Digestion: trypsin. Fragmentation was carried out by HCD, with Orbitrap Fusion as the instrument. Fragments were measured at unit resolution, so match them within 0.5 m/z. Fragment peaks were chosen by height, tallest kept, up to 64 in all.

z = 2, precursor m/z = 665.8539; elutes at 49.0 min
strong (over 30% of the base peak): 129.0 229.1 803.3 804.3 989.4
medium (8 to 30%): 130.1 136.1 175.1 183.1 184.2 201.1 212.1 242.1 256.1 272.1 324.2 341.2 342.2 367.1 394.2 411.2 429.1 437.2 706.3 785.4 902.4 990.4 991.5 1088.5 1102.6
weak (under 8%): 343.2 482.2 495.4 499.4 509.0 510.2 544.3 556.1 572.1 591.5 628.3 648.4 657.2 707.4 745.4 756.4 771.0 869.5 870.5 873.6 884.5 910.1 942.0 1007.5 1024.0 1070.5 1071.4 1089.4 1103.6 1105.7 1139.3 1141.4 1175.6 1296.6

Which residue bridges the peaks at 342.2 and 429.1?
The gap is 86.9, which matches serine (S), residue mass 87.0.

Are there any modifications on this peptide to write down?
Modifications to report: none.

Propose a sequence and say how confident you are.
NNLSVPPEIYGK [99%]

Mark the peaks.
{"129.0": "y1-18", "136.1": "imm(Y)", "201.1": "a2", "212.1": "b2-17", "229.1": "b2", "324.2": "b3-18", "342.2": "b3", "367.1": "y3", "411.2": "b4-18", "429.1": "b4", "495.4": "y9^2", "510.2": "b5-18", "706.3": "y6", "785.4": "y7-18", "803.3": "y7", "804.3": "y7 isotope", "884.5": "y8-18", "902.4": "y8", "989.4": "y9", "990.4": "y9 isotope", "1102.6": "y10", "1103.6": "y10 isotope"}

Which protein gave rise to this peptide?
acetyl-CoA carboxylase (acaca.L, A0A8J1M974), residues 276 to 287; the same sequence is also encoded elsewhere (other genes: 1).

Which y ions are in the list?
y3, y6, y7, y8, y9 and y10.

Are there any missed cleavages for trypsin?
It has none.

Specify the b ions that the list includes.
b2, b3 and b4.